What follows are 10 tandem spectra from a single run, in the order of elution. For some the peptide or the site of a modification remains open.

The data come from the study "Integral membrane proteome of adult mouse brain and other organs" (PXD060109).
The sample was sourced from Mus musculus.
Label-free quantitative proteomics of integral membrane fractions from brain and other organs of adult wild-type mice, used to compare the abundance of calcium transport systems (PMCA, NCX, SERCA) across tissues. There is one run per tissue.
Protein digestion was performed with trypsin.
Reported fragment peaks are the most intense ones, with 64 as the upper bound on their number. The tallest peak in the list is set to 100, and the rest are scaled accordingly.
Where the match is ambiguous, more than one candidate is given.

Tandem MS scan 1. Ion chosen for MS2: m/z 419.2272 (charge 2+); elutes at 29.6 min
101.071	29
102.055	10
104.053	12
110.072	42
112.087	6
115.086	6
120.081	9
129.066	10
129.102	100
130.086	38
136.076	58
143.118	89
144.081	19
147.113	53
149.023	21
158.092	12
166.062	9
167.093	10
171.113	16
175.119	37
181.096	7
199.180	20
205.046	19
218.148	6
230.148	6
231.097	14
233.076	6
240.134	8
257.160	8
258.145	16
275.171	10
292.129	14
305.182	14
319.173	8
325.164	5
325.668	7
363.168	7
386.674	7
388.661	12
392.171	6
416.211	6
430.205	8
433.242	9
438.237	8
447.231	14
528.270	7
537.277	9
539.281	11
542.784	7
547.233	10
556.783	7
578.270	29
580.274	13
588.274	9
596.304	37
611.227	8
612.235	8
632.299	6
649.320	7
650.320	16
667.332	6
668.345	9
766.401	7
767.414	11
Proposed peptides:
1) GLQTYQK	0.85
Modifications: none
Matched intensity: 43%
Annotation: {"imm Q": 101.071, "y1-H2O": 129.102, "y1-NH3": 130.086, "imm Y": 136.076, "a2": 143.118, "y1": 147.113, "b2": 171.113, "y2-H2O": 257.160, "y2-NH3": 258.145, "y2": 275.171, "y3": 438.237, "y4": 539.281, "y5-NH3": 650.320}

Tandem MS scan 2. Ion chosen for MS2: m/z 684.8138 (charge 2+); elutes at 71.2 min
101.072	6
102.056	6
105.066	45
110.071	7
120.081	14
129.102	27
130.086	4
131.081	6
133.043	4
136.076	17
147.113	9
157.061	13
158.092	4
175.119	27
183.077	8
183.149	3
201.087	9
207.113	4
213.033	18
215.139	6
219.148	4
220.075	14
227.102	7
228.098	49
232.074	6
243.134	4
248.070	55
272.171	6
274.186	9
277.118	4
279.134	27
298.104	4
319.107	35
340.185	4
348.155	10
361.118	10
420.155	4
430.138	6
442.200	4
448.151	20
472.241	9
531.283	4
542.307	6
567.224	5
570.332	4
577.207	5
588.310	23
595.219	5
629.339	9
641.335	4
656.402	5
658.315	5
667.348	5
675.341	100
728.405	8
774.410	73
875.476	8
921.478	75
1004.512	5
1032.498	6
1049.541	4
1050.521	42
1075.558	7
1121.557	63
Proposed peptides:
1) SC[Carbamidomethyl]AEFVSGS[Formyl]QLR	0.85
Modifications: carbamidomethylation on C2 and formylation on S9
Matched intensity: 64%
Protein: ATP synthase peripheral stalk subunit d, mitochondrial (Atp5pd, Q9DCX2)
Annotation: {"imm Q": 101.072, "imm E": 102.056, "imm F": 120.081, "imm C(cam)": 133.043, "y1-NH3": 158.092, "y1": 175.119, "int AE-H2O": 183.077, "int AE": 201.087, "a2": 220.075, "int C[Carbamidomethyl]A": 232.074, "b2": 248.070, "int EF": 277.118, "b3": 319.107, "int AEF": 348.155, "int C[Carbamidomethyl]AE": 361.118, "a4": 420.155, "b4-H2O": 430.138, "b4": 448.151, "y4": 531.283, "a5": 567.224, "b5-H2O": 577.207, "y5": 588.310, "b5": 595.219, "y6-NH3": 658.315, "y6": 675.341, "y7": 774.410, "y8": 921.478, "y9": 1050.521, "y10": 1121.557}

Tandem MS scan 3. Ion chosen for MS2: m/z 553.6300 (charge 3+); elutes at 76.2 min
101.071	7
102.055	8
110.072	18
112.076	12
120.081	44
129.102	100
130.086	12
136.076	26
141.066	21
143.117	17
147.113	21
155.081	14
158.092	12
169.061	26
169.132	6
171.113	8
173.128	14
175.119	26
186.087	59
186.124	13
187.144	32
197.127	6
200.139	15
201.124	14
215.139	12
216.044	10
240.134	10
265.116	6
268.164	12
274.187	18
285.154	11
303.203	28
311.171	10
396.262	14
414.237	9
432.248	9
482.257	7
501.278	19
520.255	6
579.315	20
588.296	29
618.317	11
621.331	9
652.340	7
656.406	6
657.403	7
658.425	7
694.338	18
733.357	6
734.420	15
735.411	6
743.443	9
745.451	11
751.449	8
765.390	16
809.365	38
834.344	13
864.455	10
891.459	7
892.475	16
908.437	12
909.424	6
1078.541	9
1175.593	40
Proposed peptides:
1) ANVAKPGLVDDFEK[Formyl]K	0.90
Modifications: formylation on K14
Matched intensity: 61%
Protein: ATP synthase peripheral stalk subunit d, mitochondrial (Atp5pd, Q9DCX2)
Annotation: {"imm E": 102.055, "imm F": 120.081, "y1-H2O": 129.102, "y1-NH3": 130.086, "int VA-CO": 143.117, "y1": 147.113, "int PG": 155.081, "a2": 158.092, "b2-NH3": 169.061, "int VA": 171.113, "b2": 186.087, "int AK": 200.139, "int PGL": 268.164, "b3": 285.154, "y2": 303.203, "b7-NH3^2": 311.171, "int VAKP": 396.262, "y3-H2O": 414.237, "y3": 432.248, "int PGLVD": 482.257, "y4": 579.315, "y10^2": 588.296, "b7-NH3": 621.331, "y11^2": 652.340, "y5": 694.338, "b8-NH3": 734.420, "b8": 751.449, "y6": 809.365, "y7": 908.437, "y9": 1078.541, "y10": 1175.593}

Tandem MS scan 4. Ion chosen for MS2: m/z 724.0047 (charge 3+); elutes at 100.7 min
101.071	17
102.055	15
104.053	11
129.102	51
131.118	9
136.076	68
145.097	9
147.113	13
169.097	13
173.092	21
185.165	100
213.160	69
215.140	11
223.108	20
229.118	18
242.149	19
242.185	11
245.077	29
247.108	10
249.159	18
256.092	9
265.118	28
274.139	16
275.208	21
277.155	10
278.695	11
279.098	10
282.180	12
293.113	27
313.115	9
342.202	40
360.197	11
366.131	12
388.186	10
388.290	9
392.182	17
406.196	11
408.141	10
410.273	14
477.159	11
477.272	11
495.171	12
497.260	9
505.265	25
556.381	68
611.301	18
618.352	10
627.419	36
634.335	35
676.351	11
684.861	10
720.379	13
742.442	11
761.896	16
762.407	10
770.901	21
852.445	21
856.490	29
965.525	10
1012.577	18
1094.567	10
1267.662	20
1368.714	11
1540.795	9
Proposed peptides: no peptide assigned

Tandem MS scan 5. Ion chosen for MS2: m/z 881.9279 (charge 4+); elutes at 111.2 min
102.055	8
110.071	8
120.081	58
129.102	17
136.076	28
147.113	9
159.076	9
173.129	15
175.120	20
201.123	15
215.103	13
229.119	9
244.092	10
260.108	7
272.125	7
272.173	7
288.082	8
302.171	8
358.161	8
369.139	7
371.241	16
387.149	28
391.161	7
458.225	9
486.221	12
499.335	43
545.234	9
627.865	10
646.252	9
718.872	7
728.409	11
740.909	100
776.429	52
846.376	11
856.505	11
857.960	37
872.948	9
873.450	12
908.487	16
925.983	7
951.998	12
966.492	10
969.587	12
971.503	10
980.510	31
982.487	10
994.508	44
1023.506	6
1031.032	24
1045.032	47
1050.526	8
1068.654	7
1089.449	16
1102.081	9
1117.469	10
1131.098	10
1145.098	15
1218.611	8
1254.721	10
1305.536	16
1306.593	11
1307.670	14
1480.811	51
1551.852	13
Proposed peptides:
1) VDGDVC[Carbamidomethyl]SLNEFSIT[Formyl]GSTYAPEGEVLKNDKPVR	0.50
2) VDGDVC[Carbamidomethyl]SLNEFS[Formyl]ITGSTYAPEGEVLKNDKPVR	0.20
3) VDGDVC[Carbamidomethyl]SLNEFSITGS[Formyl]TYAPEGEVLKNDKPVR	0.10
Protein: Sarcoplasmic/endoplasmic reticulum calcium ATPase 1 (Atp2a1, Q8R429)
Annotation, taking the likeliest candidate: {"imm E": 102.055, "imm F": 120.081, "imm Y": 136.076, "int SL-CO": 173.129, "y1": 175.120, "int SL": 201.123, "b2": 215.103, "int EV": 229.119, "int NE": 244.092, "int VC[Carbamidomethyl]": 260.108, "b3": 272.125, "int DGD": 288.082, "b4-H2O": 369.139, "y3": 371.241, "b4": 387.149, "int NEF": 391.161, "a5": 458.225, "b5": 486.221, "y4": 499.335, "y11^2": 627.865, "b6": 646.252, "y6": 728.409, "y13^2": 740.909, "y14^2": 776.429, "b8": 846.376, "y7": 856.505, "y15^2": 857.960, "y16^2": 908.487, "y17^2": 951.998, "y8": 969.587, "y18-H2O^2": 971.503, "y18^2": 980.510, "y19^2": 1045.032, "y9": 1068.654, "b10": 1089.449, "y21^2": 1145.098, "y22^2": 1218.611, "y11": 1254.721, "b12-H2O": 1305.536, "y13": 1480.811, "y14": 1551.852}

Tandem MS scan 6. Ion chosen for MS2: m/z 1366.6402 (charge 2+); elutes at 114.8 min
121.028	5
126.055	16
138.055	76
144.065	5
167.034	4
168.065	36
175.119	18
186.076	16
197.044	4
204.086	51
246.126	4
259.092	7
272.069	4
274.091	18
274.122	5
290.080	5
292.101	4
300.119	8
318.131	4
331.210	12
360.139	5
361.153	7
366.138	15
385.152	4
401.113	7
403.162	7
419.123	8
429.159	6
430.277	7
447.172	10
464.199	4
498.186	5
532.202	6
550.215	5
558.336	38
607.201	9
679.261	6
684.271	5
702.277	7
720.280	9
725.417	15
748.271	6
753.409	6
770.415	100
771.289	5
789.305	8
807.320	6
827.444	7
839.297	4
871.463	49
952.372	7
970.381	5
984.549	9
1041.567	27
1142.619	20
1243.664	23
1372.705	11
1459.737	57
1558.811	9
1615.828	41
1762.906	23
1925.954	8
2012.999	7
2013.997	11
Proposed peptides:
1) STEEC[Carbamidomethyl]LSYFGVSETTGLTPDQVK[Formyl]R	0.90
Modifications: carbamidomethylation on C5 and formylation on K23
Matched intensity: 65%
Protein: Sarcoplasmic/endoplasmic reticulum calcium ATPase 1 (Atp2a1, Q8R429)
Annotation: {"y1": 175.119, "int C[Carbamidomethyl]L-CO": 246.126, "int EE": 259.092, "int EC[Carbamidomethyl]-H2O": 272.069, "int C[Carbamidomethyl]L": 274.122, "int EC[Carbamidomethyl]": 290.080, "b3-H2O": 300.119, "b3": 318.131, "y2": 331.210, "int TEE": 360.139, "int C[Carbamidomethyl]LS": 361.153, "int EC[Carbamidomethyl]L-H2O": 385.152, "int EEC[Carbamidomethyl]-H2O": 401.113, "int EC[Carbamidomethyl]L": 403.162, "int EEC[Carbamidomethyl]": 419.123, "b4-H2O": 429.159, "y3": 430.277, "b4": 447.172, "y4": 558.336, "b5": 607.201, "b6-H2O": 702.277, "b6": 720.280, "y6": 770.415, "b7-H2O": 789.305, "b7": 807.320, "y7": 871.463, "b8-H2O": 952.372, "b8": 970.381, "y8": 984.549, "y9": 1041.567, "y10": 1142.619, "y11": 1243.664, "y12": 1372.705, "y13": 1459.737, "y14": 1558.811, "y15": 1615.828, "y16": 1762.906, "y17": 1925.954, "y18": 2012.999, "y18+i": 2013.997}

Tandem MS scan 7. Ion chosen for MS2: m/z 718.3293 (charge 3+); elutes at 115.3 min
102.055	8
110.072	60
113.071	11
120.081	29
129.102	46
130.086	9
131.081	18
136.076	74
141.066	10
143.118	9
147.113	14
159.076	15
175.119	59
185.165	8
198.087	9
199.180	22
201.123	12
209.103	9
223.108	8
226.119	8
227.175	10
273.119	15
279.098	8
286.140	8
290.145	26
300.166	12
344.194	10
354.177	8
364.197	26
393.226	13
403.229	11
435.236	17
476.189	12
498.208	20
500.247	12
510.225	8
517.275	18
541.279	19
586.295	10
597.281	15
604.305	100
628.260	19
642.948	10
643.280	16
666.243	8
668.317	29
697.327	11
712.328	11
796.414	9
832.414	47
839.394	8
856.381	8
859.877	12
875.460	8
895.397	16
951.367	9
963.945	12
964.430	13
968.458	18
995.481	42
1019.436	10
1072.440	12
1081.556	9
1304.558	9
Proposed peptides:
1) [Formyl]-VVHAFDMEDLGDKAVYC[Carbamidomethyl]R	0.80
Annotation: {"imm E": 102.055, "imm H": 110.072, "imm F": 120.081, "imm Y": 136.076, "y1": 175.119, "int DLG": 286.140, "b3": 364.197, "b4": 435.236, "y3": 498.208, "y9^2": 541.279, "y4": 597.281, "y5": 668.317, "b6": 697.327, "p-H2O^3": 712.328, "y6": 796.414, "y14^2": 859.877, "y15^2": 895.397, "y8": 968.458, "b9": 1072.440, "y9": 1081.556}

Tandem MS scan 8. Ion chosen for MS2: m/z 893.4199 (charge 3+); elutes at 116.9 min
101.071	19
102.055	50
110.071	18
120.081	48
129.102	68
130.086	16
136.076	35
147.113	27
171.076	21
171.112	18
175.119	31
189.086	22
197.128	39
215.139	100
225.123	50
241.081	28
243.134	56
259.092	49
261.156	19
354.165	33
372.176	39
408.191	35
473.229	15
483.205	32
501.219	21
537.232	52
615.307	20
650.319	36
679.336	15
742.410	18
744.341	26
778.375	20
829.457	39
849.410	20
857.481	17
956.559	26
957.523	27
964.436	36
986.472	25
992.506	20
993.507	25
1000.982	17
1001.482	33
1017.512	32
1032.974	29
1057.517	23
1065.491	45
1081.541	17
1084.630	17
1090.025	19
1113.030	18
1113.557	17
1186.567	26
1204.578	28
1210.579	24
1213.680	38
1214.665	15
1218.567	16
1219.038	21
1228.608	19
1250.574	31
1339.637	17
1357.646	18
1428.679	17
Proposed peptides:
1) ELEEISERLEEAGGATS[Formyl]AQIEM[Oxidation]NK	0.90
Modifications: formylation on S17 and oxidation on M22
Matched intensity: 62%
Annotation: {"imm Q": 101.071, "a1": 102.055, "y1-H2O": 129.102, "y1-NH3": 130.086, "y1": 147.113, "a2": 215.139, "b2-H2O": 225.123, "int EE-H2O": 241.081, "b2": 243.134, "int EE": 259.092, "y2": 261.156, "b3-H2O": 354.165, "b3": 372.176, "y3": 408.191, "b4-H2O": 483.205, "b4": 501.219, "y4": 537.232, "y5": 650.319, "b11^2": 679.336, "y6": 778.375, "y7": 849.410, "y8": 964.436, "b8": 986.472, "y19-CH4SO^2": 1000.982, "y19-CH4SO^2+i": 1001.482, "y19^2": 1032.974, "y9": 1065.491, "b9-H2O": 1081.541, "y12-CH4SO": 1186.567, "b10-H2O": 1210.579, "y22^2": 1218.567, "b10": 1228.608, "y12": 1250.574, "b11-H2O": 1339.637, "b11": 1357.646, "b12": 1428.679}

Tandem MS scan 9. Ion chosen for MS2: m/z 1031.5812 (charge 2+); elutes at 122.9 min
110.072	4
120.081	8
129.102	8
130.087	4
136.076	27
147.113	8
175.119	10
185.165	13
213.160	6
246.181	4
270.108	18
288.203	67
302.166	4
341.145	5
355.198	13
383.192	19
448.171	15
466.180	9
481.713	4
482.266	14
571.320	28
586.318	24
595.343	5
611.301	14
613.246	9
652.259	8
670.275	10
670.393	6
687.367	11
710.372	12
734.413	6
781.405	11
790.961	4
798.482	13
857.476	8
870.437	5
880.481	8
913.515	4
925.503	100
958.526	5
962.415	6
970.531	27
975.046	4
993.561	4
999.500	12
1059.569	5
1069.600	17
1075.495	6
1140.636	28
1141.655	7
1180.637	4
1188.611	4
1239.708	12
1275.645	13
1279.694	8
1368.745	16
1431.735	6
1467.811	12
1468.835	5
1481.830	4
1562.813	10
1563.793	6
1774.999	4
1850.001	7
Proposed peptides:
1) IVPGDIVEVAVGDKVPADIR	0.50
2) IVPGDIVEVAVGDKVPADLR	0.50
Annotation, taking the likeliest candidate: {"y1": 175.119, "a2": 185.165, "b2": 213.160, "int PGD": 270.108, "y2": 288.203, "int PGDI": 383.192, "b5": 482.266, "y5": 571.320, "b6": 595.343, "int PGDIVE": 611.301, "y6": 670.393, "y14^2": 734.413, "y15^2": 790.961, "y7": 798.482, "y8": 913.515, "y18^2": 925.503, "y9": 970.531, "y19^2": 975.046, "b10": 993.561, "y10": 1069.600, "y11": 1140.636, "y12": 1239.708, "y13": 1368.745, "y14": 1467.811, "y18": 1850.001}

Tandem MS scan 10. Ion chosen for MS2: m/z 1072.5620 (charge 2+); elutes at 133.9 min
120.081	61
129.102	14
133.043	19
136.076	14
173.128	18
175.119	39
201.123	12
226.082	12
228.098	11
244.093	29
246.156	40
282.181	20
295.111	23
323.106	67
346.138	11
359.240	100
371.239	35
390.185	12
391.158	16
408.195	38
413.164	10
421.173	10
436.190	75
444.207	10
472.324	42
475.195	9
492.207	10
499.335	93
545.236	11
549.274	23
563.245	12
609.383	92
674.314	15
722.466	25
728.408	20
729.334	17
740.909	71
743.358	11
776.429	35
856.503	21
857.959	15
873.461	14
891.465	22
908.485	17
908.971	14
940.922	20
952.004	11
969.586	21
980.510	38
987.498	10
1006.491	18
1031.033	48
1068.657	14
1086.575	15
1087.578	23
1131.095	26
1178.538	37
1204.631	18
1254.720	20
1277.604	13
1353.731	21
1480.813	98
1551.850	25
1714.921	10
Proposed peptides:
1) VSLFGTDAPAVVNC[Trioxidation]LHILAR	0.90
Modifications: trioxidation on C14
Matched intensity: 28%
Protein: Ryanodine receptor 1 (Ryr1, E9PZQ0)
Annotation: {"imm F": 120.081, "y1": 175.119, "y2": 246.156, "b3-H2O": 282.181, "y3": 359.240, "int FGTD": 421.173, "y4": 472.324, "y5": 609.383, "y6": 722.466, "y7": 873.461, "y8": 987.498, "y9": 1086.575, "y12": 1353.731}